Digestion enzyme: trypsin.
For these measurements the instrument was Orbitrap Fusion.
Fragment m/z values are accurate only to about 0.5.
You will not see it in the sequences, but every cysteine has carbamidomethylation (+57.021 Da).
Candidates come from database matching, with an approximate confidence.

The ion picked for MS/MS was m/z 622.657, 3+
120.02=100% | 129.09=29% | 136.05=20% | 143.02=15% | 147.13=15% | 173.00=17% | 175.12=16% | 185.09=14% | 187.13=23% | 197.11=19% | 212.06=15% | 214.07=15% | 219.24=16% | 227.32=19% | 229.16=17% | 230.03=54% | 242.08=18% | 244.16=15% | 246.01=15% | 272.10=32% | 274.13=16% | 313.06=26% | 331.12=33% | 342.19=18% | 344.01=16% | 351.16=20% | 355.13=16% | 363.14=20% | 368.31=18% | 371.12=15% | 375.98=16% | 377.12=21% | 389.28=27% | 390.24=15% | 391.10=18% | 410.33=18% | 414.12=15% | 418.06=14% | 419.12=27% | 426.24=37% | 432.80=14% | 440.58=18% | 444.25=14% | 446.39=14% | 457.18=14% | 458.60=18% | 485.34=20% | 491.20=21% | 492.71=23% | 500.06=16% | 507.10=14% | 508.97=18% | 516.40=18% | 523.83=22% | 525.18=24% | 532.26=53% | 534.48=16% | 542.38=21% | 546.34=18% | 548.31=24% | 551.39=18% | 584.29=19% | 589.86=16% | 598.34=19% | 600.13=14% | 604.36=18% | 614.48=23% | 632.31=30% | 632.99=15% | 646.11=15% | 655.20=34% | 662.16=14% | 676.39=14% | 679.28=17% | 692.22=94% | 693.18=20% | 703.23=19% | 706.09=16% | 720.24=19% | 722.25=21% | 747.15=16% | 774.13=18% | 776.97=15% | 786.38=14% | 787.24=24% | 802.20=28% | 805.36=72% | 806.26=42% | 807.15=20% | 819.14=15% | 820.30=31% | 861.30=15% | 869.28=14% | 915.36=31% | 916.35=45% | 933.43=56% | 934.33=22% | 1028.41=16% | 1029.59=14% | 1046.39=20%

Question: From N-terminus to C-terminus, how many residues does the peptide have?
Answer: 15 amino acid residues.

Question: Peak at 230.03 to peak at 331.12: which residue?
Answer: The gap is 101.09, which matches threonine (T), residue mass 101.05.

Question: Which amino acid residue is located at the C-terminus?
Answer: Arginine, symbol R.

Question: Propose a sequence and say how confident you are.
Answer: NDTITQFLQLCLFPR, probability 99%

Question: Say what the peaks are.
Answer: 120.02 is immonium F, 692.22 is y5, 805.36 is y6, 933.43 is y7 or b8, 230.03 is b2, 532.26 is y4, 806.26 is y6 isotope, 655.20 is b6-H2O, 331.12 is b3, 272.10 is y2, 915.36 is b8-H2O, 820.30 is b7, 419.12 is y3, 313.06 is b3-H2O, 523.83 is y8++, 693.18 is y5 isotope, 175.12 is y1, 819.14 is y13++